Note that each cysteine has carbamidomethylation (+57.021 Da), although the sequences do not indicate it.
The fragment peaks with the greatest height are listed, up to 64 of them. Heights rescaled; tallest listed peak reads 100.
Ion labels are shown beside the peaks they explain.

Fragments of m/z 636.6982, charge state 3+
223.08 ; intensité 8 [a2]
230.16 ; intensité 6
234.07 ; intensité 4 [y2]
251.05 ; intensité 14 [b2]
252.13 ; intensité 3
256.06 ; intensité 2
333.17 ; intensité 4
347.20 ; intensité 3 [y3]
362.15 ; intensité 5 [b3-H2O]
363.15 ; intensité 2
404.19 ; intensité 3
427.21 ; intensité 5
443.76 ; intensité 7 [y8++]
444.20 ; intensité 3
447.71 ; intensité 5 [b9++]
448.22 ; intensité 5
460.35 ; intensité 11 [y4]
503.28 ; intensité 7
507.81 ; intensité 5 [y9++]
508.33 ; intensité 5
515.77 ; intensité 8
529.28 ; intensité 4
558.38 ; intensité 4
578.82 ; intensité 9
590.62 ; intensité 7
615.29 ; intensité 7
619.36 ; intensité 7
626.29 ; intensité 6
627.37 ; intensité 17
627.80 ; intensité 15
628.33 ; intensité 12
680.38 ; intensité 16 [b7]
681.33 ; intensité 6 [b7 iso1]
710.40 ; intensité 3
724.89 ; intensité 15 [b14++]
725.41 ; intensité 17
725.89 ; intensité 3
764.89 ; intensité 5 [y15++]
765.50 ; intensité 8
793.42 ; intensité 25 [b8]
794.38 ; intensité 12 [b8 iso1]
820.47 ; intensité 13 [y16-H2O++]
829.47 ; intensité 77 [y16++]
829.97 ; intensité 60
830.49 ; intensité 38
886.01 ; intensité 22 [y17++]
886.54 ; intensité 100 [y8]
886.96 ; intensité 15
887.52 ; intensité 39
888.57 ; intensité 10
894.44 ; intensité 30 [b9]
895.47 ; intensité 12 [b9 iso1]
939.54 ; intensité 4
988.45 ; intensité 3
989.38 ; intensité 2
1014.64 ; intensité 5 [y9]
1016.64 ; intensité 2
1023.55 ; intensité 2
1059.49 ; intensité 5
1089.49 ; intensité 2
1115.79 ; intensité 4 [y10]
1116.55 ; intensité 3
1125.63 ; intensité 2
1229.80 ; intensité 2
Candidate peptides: {"HIEGSGVLTKPTLDIISK": "firm, 99%"}
Modified residues: none
Formula: C85H146N22O27
Theoretical neutral mass: 1907.0728 Da
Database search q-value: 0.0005
Source protein: Pilus assembly protein PilN (BAE27_14545, A0A1E7YUS8)
Protein positions: 143-160

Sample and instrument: Derived from Acidithiobacillus caldus. Conditions of this sample: material: planktonic cells. Enzyme: trypsin. The instrument in this experiment was LTQ Orbitrap Elite. The fragment scans are low resolution (about ±0.5 m/z).